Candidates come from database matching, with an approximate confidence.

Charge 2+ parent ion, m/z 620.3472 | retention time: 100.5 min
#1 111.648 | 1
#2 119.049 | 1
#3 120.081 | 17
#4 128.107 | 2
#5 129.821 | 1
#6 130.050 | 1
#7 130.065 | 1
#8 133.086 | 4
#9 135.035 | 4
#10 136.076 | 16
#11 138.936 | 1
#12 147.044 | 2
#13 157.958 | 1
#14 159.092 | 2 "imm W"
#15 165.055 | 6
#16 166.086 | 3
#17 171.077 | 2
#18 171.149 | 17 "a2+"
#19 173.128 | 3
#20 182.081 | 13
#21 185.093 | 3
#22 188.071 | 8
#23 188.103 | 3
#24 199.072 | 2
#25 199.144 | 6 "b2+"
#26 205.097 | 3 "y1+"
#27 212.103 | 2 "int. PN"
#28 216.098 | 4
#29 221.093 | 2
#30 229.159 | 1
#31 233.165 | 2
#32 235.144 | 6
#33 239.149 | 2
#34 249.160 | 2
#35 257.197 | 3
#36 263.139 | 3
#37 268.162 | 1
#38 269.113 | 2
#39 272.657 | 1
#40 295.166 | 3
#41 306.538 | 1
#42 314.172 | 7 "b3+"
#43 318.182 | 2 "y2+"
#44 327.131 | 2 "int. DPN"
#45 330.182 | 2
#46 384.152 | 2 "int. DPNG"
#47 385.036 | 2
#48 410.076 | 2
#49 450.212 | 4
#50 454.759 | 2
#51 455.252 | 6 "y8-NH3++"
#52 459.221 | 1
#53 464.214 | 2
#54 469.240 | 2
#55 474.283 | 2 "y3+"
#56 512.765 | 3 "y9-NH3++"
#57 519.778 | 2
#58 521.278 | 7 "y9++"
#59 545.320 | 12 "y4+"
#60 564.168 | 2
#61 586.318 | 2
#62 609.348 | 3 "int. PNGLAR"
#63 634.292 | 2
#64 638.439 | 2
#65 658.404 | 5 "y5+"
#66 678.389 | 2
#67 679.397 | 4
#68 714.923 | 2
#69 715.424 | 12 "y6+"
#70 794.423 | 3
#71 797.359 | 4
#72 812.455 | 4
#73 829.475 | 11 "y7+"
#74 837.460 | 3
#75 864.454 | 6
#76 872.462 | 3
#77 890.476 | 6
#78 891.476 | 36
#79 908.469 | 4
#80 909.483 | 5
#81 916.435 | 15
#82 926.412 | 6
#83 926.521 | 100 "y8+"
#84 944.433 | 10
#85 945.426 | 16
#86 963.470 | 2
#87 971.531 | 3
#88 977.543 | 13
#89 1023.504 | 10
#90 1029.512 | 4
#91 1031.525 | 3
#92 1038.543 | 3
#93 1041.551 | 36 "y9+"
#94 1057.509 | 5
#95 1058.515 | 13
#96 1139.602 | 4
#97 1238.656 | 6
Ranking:
1. VVDPNGLARLW - 99%
Chemical formula: C57H90N16O15
Calculated mass: 1238.6772 Da
Intensity explained: 41%
Cleavages seen: 9 of 10
Protein: Transcription factor ETV7 (ETV7, Q9Y603)
Location: 255-265
Protein's organism: Homo sapiens
Residues the ladder does not order: none
Looks chimeric with: NTDFRYFIY, charge 2, m/z 619.80; its peaks: 182.081 (y1+), 216.098 (b2+), 295.166 (y2+), 634.292 (b5+), 797.359 (b6+), 908.469 (y6+), 944.433 (b7+), 1057.509 (b8+)

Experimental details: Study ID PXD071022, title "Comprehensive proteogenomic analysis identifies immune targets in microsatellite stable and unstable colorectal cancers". Derived from Homo sapiens. Conditions of this sample: material: primary tumor tissue (colon); clinical group: colorectal adenocarcinoma; extract: HLA class I peptides (W6/32 immunoprecipitation). No enzymatic digestion preceded the measurement of these peptides. Mass spectrometer: Orbitrap Ascend.